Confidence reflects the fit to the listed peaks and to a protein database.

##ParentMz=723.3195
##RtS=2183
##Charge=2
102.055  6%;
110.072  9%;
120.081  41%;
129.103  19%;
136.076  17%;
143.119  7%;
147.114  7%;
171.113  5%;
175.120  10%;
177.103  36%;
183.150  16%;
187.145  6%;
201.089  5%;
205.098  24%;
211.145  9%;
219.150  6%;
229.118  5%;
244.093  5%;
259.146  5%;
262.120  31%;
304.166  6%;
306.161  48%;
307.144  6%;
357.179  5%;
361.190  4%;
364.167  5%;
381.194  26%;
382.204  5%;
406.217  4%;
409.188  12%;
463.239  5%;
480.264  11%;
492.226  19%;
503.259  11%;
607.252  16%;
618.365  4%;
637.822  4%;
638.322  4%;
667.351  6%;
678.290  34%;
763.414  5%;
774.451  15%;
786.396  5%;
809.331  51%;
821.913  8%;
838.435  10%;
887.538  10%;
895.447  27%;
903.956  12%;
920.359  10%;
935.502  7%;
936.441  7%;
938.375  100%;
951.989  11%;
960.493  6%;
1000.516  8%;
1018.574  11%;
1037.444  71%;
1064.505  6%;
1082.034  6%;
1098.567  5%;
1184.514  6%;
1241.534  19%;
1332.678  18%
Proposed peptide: GFGFVEMADADMR, high
Molecular formula: C62H92N16O20S2
Theoretical neutral mass: 1444.6115 Da
Bonds covered: 10 of 12
Source protein: RNA-binding protein (DVU_1257, Q72CM6)
Location: 45-57
Organism: Nitratidesulfovibrio vulgaris
Neutral mass: 1444.624 Da
Peak annotations:
- 175.120: y1
- 306.161: y2
- 492.226: y4
- 607.252: y5
- 678.290: y6
- 809.331: y7
- 938.375: y8
- 1037.444: y9
- 1184.514: y10
- 1241.534: y11
- 205.098: b2
- 262.120: b3
- 409.188: b4
- 920.359: y8-H2O
- 177.103: a2
- 381.194: a4
- 229.118: int. VE
- 304.166: int. GFV
- 102.055: imm. E
- 120.081: imm. F
Probable second peptide in the scan: SKIVATSYDAEATLNELMGTGKPHYTAFISGPSR (5+), giving y5 503.259, y7 763.414, y9 935.502, y10 1098.567, y12 1332.678

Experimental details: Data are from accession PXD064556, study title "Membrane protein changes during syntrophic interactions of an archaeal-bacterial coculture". The study covers Nitratidesulfovibrio vulgaris str. Hildenborough and Methanococcus maripaludis S2. Stationary-phase cells pelleted, washed, sonicated in Tris; 100 µg protein reduced, alkylated and trypsin-digested by protein aggregation capture; peptides analysed by EASY nanoLC1000 with Orbitrap Exploris 480 MS/MS, label-free. Sample details: material: whole cells; medium: CCMA medium, anaerobic, 37 °C; time: stationary phase. Cleavage enzyme: trypsin. Instrument = Orbitrap Exploris 480; fragmentation = HCD.